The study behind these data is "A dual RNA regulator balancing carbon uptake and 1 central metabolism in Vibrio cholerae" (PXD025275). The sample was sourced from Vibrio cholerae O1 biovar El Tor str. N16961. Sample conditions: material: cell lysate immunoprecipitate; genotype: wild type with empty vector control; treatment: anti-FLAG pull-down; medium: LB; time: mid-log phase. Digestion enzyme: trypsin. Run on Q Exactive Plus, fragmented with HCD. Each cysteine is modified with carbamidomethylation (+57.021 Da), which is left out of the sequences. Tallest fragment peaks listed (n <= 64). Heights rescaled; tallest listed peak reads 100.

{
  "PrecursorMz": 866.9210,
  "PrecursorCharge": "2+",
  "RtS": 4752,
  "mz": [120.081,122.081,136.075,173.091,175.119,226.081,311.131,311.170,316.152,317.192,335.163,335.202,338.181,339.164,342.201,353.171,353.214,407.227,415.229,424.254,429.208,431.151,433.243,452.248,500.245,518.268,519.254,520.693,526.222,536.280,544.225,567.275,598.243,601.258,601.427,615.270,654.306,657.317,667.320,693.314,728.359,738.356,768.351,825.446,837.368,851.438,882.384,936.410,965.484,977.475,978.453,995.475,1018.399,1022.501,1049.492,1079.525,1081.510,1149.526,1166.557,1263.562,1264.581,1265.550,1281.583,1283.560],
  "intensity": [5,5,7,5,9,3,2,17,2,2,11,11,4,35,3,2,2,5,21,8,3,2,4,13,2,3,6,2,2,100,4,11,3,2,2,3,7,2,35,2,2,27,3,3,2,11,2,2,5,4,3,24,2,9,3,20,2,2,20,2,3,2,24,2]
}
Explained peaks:
* 175.119 = y(1) +R
* 338.181 = y(2) +Y
* 536.280 = y(4) +PT
* 667.320 = y(5) +M
* 738.356 = y(6) +A
* 851.438 = y(7) +L
* 965.484 = y(8) +N
* 1022.501 = y(9) +G
* 1079.525 = y(10) +G
* 1166.557 = y(11) +S
* 1281.583 = y(12) +D
* 226.081 = b(2) +(-17.03)-QN
* 339.164 = b(3) +L
* 452.248 = b(4) +L
* 567.275 = b(5) +D
* 654.306 = b(6) +S
* 768.351 = b(8) +GG
* 882.384 = b(9) +N
* 995.475 = b(10) +L
* 518.268 = y(4)-18
* 519.254 = y(4)-17
* 1149.526 = y(11)-17
* 1263.562 = y(12)-18
* 693.314 = b(7)-18
* 978.453 = b(10)-17
* 1049.492 = b(11)-17
* 311.170 = a(3)
* 424.254 = a(4)
* 316.152 = internal LDS
* 342.201 = internal LLD
* 136.075 = Imm-Y
ID: (-17.03)-QNLLDSGGNLAMPTYR (confidence 0.99)
Modifications: cyclisation to pyroglutamate on the N-terminus; Elemental formula: C74H117N21O25S; Precursor error: +1.4 ppm; Backbone bonds with an ion: 13 of 15; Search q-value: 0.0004; Protein's organism: Vibrio cholerae